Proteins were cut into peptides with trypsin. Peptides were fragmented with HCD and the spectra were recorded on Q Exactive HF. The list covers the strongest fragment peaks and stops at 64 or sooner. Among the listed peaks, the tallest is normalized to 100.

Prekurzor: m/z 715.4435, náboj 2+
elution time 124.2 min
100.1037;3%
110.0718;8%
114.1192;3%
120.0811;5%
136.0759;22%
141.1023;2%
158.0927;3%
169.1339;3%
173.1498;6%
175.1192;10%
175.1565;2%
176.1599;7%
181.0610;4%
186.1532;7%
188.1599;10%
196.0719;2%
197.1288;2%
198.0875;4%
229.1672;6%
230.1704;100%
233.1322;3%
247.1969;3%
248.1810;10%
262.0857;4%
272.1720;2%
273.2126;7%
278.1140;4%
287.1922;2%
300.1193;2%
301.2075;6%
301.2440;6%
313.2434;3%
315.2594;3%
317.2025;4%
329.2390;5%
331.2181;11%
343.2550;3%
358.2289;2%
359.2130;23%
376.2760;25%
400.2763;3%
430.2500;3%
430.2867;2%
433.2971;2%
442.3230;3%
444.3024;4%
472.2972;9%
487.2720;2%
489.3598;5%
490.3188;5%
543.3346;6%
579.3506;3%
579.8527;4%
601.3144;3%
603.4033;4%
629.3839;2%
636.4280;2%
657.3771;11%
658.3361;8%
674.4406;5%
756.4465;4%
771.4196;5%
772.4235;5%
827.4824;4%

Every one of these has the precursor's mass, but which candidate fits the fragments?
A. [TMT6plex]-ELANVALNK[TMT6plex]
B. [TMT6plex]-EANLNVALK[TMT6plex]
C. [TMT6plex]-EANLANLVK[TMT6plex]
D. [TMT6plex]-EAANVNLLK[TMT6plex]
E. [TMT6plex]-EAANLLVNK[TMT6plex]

A: [TMT6plex]-ELANVALNK[TMT6plex]. The matched b and y ions number 10 for A, 6 for B, 4 for C, 4 for D and 4 for E.

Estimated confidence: 0.99
Fragment matches:
mz,ion
230.1704,intact tag
331.2181,a1
359.2130,b1
376.2760,y1
444.3024,a2
472.2972,b2
490.3188,y2
543.3346,b3
603.4033,y3
629.3839,a4
657.3771,b4
674.4406,y4
756.4465,b5
827.4824,b6